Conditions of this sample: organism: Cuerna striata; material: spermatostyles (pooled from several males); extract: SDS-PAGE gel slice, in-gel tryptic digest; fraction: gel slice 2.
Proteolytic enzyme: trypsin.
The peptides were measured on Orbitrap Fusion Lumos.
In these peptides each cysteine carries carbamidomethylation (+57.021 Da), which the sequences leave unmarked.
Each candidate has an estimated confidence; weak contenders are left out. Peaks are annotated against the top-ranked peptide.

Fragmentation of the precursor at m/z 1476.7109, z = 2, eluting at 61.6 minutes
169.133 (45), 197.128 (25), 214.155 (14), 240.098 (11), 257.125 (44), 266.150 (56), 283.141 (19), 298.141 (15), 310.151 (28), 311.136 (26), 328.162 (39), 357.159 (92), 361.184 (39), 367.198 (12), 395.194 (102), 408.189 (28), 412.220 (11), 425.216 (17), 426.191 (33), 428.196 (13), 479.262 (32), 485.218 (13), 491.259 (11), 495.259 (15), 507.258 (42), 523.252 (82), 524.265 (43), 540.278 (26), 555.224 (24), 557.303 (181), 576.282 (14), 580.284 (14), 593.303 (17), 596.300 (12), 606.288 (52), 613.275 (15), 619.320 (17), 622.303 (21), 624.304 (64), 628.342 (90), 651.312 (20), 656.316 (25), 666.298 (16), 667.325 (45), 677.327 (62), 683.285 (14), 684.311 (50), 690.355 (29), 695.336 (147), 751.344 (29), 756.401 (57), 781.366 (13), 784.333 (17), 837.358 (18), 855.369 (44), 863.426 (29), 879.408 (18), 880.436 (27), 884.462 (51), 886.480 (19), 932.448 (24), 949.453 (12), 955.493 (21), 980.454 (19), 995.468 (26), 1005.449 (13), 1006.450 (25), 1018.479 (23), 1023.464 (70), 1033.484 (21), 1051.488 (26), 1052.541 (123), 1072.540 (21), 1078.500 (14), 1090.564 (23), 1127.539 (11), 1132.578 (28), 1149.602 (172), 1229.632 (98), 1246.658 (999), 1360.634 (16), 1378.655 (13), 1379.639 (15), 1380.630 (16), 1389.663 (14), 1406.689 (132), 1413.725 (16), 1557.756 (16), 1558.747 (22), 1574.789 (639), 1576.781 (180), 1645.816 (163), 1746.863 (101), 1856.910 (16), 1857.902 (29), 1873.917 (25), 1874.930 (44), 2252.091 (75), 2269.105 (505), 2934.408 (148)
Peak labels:
y3+ 361.18
y5+ 557.30
y6+ 628.34
y7+ 756.40
y8+ 884.46
y9+ 955.49
y10+ 1052.54
y11+ 1149.60
y12+ 1246.66
y13+ 1406.69
y15+ 1574.79
y16+ 1645.82
y17+ 1746.86
y18+ 1874.93
y22+ 2269.11
b3+ 257.13
b4+ 328.16
b5+ 425.22
b7+ 684.31
b8+ 781.37
b10+ 949.45
b11+ 1078.50
b14+ 1378.66
y5-NH3+ 540.28
y11-NH3+ 1132.58
y12-NH3+ 1229.63
y13-NH3+ 1389.66
y15-NH3+ 1557.76
y18-H2O+ 1856.91
y18-NH3+ 1857.90
y22-NH3+ 2252.09
b3-NH3+ 240.10
b4-H2O+ 310.15
b4-NH3+ 311.14
b5-NH3+ 408.19
b6-NH3+ 507.26
b7-H2O+ 666.30
b14-H2O+ 1360.63
a7+ 656.32
PV-CO internal 169.13
PV internal 197.13
PPA internal 266.15
PAE internal 298.14
PVC internal 357.16
PPAE internal 395.19
APVC internal 428.20
PPPAQ internal 491.26
PPAEQ internal 523.25
PPAQQA internal 593.30
PPPAQQ internal 619.32
PVCPPA internal 622.30
PPAEQT internal 624.30
y15-NH3+ iso1 1558.75
Proposed peptide: QGAAPVCPPAEQTAPACPPPAQQAPVGER
Confidence in the match: secure
Modifications: only the fixed ones
Formula: C125H198N38O41S2
Mass error: +1.8 ppm
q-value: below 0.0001
Source protein: Uncharacterized protein (g.33585, A0A1B6ERD3)
Precursor neutral mass: 2951.407 Da